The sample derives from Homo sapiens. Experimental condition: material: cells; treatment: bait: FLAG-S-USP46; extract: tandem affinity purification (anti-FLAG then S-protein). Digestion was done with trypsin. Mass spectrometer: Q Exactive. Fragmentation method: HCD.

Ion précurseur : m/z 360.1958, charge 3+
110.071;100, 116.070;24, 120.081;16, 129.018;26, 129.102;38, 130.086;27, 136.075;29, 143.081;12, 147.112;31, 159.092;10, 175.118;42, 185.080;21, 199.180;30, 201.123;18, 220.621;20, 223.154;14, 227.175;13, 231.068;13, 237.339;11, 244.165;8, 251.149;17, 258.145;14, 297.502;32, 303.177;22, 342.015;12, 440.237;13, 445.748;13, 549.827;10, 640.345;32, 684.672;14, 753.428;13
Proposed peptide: STHLSLHQR [secure, 99%]
Mods: none; Chemical formula: C45H75N17O14; Calculated monoisotopic mass: 1077.5679 Da; Error: -2.2 ppm; Share of listed intensity explained: 41%; Cleavages seen: 6 of 8; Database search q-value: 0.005; Species: Homo sapiens; Order not fixed by the main ion series: S1-T2, S5-L6
Explained peaks:
| m/z | ion |
|---|---|
| 175.118 | y1 |
| 303.177 | y2 |
| 440.237 | y3 |
| 220.621 | y3++ |
| 640.345 | y5 |
| 753.428 | y6 |
| 445.748 | y7++ |
| 297.502 | y7+++ |
| 110.071 | immonium H |